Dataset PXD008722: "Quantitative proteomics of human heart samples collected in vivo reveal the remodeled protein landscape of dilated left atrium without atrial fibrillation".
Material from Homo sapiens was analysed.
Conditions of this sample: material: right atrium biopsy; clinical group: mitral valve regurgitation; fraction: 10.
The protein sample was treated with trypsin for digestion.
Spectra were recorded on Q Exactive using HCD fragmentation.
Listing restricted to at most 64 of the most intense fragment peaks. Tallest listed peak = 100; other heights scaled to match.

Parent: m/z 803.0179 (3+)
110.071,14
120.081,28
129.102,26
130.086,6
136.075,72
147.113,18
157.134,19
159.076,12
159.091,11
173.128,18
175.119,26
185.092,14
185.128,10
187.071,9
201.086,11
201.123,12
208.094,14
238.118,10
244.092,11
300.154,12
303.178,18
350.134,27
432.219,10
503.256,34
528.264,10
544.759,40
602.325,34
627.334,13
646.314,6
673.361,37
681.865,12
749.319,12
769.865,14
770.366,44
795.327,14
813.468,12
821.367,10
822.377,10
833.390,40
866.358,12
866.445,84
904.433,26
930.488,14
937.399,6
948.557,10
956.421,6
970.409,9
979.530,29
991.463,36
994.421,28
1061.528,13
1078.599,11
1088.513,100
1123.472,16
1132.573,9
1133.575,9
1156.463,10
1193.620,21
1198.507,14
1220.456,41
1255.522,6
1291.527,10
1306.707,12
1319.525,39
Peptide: DAYFSM(+15.99)MDKDVPSAC(+57.02)AVAEQR
Estimated confidence: weak, 55%
Close rivals: DAYFSMM(+15.99)DKDVPSAC(+57.02)AVAEQR, weak, 45%
Localization is not certain.
Measured neutral mass: 2406.032 Da
Assigned peaks for the leading candidate:
175.119 → y1
303.178 → y2
432.219 → y3
503.256 → y4
602.325 → y5
673.361 → y6
833.390 → y7
904.433 → y8
991.463 → y9
1088.513 → y10
544.759 → y10^2
187.071 → b2
350.134 → b3
1220.456 → b10
1319.525 → b11
1156.463 → b10-CH4SO
1255.522 → b11-CH4SO
159.076 → a2
1291.527 → a11
185.092 → int. PS
201.086 → int. AE
300.154 → int. VAE
120.081 → Imm-F
136.075 → Imm-Y